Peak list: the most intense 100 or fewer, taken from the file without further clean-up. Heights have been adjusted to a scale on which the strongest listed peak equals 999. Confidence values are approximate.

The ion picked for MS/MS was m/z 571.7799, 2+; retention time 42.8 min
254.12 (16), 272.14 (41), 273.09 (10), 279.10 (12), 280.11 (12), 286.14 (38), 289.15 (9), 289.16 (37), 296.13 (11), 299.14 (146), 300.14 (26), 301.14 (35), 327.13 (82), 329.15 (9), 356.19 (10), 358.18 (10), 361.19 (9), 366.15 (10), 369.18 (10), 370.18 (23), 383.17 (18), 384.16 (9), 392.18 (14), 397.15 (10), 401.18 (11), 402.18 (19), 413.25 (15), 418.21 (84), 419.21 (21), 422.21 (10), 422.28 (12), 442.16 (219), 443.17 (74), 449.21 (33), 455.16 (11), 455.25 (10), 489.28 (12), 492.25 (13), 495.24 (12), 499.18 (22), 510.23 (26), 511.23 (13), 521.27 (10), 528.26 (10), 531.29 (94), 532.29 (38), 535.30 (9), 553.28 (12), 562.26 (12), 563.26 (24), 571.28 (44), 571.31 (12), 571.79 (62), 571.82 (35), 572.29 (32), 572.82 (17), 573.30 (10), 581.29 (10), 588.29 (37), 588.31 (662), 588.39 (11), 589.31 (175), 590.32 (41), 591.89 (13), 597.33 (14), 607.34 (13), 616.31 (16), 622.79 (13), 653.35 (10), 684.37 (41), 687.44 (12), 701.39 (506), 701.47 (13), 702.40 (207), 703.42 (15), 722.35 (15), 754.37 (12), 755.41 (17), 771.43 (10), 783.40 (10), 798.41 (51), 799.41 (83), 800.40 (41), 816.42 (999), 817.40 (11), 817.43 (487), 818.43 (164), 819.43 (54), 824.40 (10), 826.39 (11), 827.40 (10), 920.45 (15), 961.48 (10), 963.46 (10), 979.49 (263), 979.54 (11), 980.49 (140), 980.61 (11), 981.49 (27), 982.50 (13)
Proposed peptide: YYDLGLENR
Posterior probability: 99%
Close rivals: none
PTMs: none; Formula: C51H75N13O17; Calculated mass: 1141.5404 Da; Mass error: +4.2 ppm; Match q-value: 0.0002; Measured neutral mass: 1141.545 Da; Residues the ladder does not order: N8-R9
Labelled peaks: y(2)-NH3 at 272.14; DLG internal at 286.14; y(2) at 289.16; a(2) at 299.14; b(2) at 327.13; YDL internal at 392.18; y(3)-NH3 at 401.18; y(3) at 418.21; y(3) isotope at 419.21; b(3) at 442.16; b(3) isotope at 443.17; y(4) at 531.29; y(4) isotope at 532.29; y(5) at 588.31; y(5) isotope at 589.31; y(5) 2nd isotope at 590.32; y(6)-NH3 at 684.37; y(6) at 701.39; y(6) isotope at 702.40; y(7)-H2O at 798.41; y(7) at 816.42; y(7) isotope at 817.43; y(7) 2nd isotope at 818.43; y(7) 3rd isotope at 819.43; y(8)-H2O at 961.48; y(8) at 979.49; y(8) isotope at 980.49; y(8) 2nd isotope at 981.49; y(8) 3rd isotope at 982.50

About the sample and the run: The specimen is from Adineta vaga. Conditions of this sample: material: whole animal soluble protein extract. For digestion, trypsin was used. The mass spectrometer used for acquisition was timsTOF Pro.